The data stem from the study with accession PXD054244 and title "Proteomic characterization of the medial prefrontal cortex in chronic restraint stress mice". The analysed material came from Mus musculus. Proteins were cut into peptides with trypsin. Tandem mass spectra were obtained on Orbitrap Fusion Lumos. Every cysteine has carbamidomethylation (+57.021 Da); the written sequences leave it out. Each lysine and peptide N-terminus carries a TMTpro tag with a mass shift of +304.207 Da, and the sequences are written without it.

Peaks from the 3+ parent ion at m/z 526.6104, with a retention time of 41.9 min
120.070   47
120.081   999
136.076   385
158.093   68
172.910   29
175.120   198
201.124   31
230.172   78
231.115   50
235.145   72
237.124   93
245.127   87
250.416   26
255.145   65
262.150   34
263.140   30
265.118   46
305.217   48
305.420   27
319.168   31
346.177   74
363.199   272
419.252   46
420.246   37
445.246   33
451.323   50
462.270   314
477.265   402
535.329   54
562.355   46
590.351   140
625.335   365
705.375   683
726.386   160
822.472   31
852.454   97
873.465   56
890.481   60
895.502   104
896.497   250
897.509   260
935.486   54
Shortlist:
* GDLDFTYVTSR, 99%
Chemical formula: C64[13C]7H109N15[15N]2O23; Calculated monoisotopic mass: 1576.8058 Da; Precursor error: +2.3 ppm; Share of listed intensity explained: 78%; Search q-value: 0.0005; From protein: Auxilin (Dnajc6, Q80TZ3); Protein positions: 87-97; Species: Mus musculus; Stretches of unproven order: G1-D2
Peak assignments:
imm. F: 120.081
imm. Y: 136.076
y1-NH3: 158.093
y1: 175.120
internal VT: 201.124
internal YV-CO: 235.145
internal TY-CO: 237.124
y2-NH3: 245.127
y2: 262.150
internal YV: 263.140
internal TY: 265.118
cleaved tag: 305.217
y3-NH3: 346.177
y3: 363.199
y4-NH3: 445.246
y4: 462.270
b2: 477.265
a3: 562.355
b3: 590.351
y5: 625.335
b4: 705.375
y6: 726.386
b5: 852.454
b6-H2O: 935.486